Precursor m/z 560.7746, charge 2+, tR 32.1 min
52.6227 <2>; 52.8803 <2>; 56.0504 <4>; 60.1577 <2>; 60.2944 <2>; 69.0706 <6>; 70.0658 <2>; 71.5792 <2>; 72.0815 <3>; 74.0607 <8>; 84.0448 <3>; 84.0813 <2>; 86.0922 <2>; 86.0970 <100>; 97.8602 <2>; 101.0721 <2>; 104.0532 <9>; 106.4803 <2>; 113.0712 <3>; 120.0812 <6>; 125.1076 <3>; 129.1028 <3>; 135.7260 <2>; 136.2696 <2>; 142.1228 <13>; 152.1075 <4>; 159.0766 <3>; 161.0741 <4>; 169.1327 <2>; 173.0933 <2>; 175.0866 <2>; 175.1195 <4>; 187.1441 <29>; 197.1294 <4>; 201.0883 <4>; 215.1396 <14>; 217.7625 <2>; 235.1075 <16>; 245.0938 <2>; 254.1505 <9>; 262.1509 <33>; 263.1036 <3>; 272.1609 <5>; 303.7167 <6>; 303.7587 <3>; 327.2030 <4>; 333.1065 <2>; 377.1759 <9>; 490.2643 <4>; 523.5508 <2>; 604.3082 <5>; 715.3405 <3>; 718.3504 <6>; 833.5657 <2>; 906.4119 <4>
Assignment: ITGMNNIDSR
Estimated probability: 0.99
Chemical formula: C44H77N15O17S; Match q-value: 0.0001; Measured neutral mass: 1119.535 Da
Peaks accounted for: 86.0970 (immonium L/I), 262.1509 (y2), 187.1441 (a2), 215.1396 (b2), 104.0532 (immonium M), 254.1505 (b3-H2O), 377.1759 (y3), 74.0607 (immonium T), 718.3504 (y6), 272.1609 (b3), 604.3082 (y5), 906.4119 (y8), 175.1195 (y1), 490.2643 (y4), 197.1294 (b2-H2O), 159.0766 (int. TG)

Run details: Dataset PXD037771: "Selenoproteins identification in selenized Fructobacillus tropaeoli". Organism(s): Fructobacillus tropaeoli. Sample details: strain: CRL 2034; material: cell-free extract; medium: MRSf; time: 24 h growth; extract: size-exclusion chromatography selenium peak fraction, trypsin digest. Digestion: trypsin. Measured on Q Exactive HF (HCD).